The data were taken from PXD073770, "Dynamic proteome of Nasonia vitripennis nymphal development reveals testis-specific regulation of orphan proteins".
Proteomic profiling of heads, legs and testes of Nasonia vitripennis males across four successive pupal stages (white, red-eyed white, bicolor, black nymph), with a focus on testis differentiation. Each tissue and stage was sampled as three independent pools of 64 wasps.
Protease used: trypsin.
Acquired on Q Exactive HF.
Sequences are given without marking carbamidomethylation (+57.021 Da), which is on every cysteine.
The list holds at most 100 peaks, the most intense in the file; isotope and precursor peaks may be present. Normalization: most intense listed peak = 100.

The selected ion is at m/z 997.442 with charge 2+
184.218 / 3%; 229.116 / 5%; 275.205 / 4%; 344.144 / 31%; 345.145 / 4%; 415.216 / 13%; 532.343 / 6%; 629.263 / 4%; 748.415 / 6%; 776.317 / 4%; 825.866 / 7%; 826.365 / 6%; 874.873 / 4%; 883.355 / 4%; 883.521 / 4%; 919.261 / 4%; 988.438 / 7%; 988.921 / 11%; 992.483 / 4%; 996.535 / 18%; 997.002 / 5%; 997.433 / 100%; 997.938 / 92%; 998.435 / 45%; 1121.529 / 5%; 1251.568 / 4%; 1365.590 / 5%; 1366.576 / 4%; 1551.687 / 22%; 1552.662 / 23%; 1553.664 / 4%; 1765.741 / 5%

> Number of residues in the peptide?
The peptide has 17 residues.

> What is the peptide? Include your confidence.
VEDVGEDEEEDTDKEKK (prob. 0.99)

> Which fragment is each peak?
229.12 [b2], 275.21 [y2], 344.14 [b3], 345.15 [b3 13C], 532.34 [y4], 629.26 [b6], 748.42 [y6], 825.87 [y14^2+], 826.37 [y14^2+ 13C], 874.87 [y15-NH3^2+], 988.44 [p-H2O^2+], 988.92 [p-NH3^2+], 992.48 [y8], 997.43 [p^2+], 997.94 [p^2+ 13C], 998.44 [p^2+ 13C2], 1121.53 [y9], 1365.59 [y11], 1765.74 [y15]

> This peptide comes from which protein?
Heat shock protein 83 (A0A7M7GKI1), residues 250 to 266.

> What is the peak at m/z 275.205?
The signal at m/z 275.205 corresponds to y2, namely the last 2 residues (KK), charge 1+.

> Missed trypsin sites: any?
2, on the C-terminal side of K14 and K16.